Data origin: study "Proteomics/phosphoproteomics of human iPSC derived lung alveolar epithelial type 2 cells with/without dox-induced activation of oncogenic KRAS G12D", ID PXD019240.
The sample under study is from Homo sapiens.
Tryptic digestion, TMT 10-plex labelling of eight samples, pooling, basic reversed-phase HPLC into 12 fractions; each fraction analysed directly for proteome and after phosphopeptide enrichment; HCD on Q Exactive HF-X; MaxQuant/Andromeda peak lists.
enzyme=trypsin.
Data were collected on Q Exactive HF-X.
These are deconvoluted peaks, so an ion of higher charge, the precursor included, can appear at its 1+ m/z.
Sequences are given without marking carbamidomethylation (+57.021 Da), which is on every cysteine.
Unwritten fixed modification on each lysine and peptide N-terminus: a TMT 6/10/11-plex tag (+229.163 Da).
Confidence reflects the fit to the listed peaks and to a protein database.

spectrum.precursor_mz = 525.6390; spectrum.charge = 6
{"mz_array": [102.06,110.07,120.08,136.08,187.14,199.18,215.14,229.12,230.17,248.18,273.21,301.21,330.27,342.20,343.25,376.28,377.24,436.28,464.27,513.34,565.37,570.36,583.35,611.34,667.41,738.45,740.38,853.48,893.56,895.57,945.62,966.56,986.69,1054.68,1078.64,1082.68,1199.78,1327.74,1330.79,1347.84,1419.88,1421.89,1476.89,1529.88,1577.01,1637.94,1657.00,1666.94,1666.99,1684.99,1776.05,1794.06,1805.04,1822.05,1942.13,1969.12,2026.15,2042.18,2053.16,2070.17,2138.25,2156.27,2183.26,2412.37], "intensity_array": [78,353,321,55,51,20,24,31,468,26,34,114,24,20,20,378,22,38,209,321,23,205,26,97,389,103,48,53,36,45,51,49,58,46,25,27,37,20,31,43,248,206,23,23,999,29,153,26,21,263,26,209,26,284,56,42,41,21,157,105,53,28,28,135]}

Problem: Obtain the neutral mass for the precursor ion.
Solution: That works out to 3147.790 Da: (m/z − 1.00728) × 6.

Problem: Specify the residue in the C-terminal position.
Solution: Residue: lysine (K).

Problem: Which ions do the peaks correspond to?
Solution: imm. E at 102.06; imm. H at 110.07; imm. F at 120.08; imm. Y at 136.08; TI-CO internal at 187.14; TI internal at 215.14; LD internal at 229.12; cleaved tag at 230.17; a1+ at 273.21; b1+ at 301.21; ILD internal at 342.20; y1+ at 376.28; a2+ at 436.28; b2+ at 464.27; y2+ at 513.34; y3+ at 570.36; a3+ at 583.35; b3+ at 611.34; y4+ at 667.41; y5+ at 738.45; b4+ at 740.38; y6+ at 853.48; TEKK internal at 945.62; y7+ at 966.56; b7+ at 1327.74; a8+ at 1657.00; b8-H2O+ at 1666.99; b8+ at 1684.99; a9+ at 1794.06; b9-NH3+ at 1805.04; b9+ at 1822.05; b10+ at 1969.12; a11+ at 2042.18; b11-NH3+ at 2053.16; b11+ at 2070.17; b12+ at 2183.26

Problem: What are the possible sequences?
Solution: AYFETEKKHFTILDAPGHK
Posterior probability: 99%

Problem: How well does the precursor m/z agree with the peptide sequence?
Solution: With a calculated m/z of 525.6388, the error comes to +0.4 ppm.

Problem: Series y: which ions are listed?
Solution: y1, y2, y3, y4, y5, y6 and y7.

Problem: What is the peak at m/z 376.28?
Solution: m/z 376.28: y1+, the last residue (K), charge 1+.

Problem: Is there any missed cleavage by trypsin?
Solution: Missed sites: 2, after K7 and K8.